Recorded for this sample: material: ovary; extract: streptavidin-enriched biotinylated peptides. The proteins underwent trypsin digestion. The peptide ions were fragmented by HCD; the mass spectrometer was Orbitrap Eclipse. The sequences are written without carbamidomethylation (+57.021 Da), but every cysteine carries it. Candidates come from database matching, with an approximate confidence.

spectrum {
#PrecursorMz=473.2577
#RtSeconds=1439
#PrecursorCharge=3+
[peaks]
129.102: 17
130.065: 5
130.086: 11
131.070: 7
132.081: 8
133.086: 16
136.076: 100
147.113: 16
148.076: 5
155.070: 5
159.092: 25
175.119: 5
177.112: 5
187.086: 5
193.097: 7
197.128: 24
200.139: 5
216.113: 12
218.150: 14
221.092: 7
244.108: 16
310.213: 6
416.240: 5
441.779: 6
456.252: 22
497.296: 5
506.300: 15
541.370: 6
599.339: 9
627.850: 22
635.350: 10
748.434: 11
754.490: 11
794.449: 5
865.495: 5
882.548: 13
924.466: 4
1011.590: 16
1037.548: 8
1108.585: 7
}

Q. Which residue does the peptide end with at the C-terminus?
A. Lysine, symbol K.

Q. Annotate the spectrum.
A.
  129.10 y1-H2O+
  130.09 y1-NH3+
  136.08 Imm-Y
  147.11 y1+
  159.09 Imm-W
  193.10 a2+
  200.14 y2-H2O+
  216.11 internal-GW-CO
  218.15 y2+
  221.09 b2+
  244.11 internal-GW
  441.78 y8++
  497.30 y9-H2O++
  506.30 y9++
  541.37 y5+
  599.34 y10++
  627.85 y11++
  754.49 y7+
  882.55 y8+
  1011.59 y9+

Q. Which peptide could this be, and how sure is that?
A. {"YGWEQGRPLLAK": "99%"}

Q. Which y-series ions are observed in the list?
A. y1, y2, y5, y7, y8, y9, y10 and y11.

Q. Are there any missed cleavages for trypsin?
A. No missed sites.

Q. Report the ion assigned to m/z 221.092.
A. The peak at m/z 221.092 belongs to b2+, i.e. the first 2 residues (YG), charge 1+.

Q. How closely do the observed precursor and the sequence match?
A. Theoretical m/z 473.2577; mass error -0.1 ppm.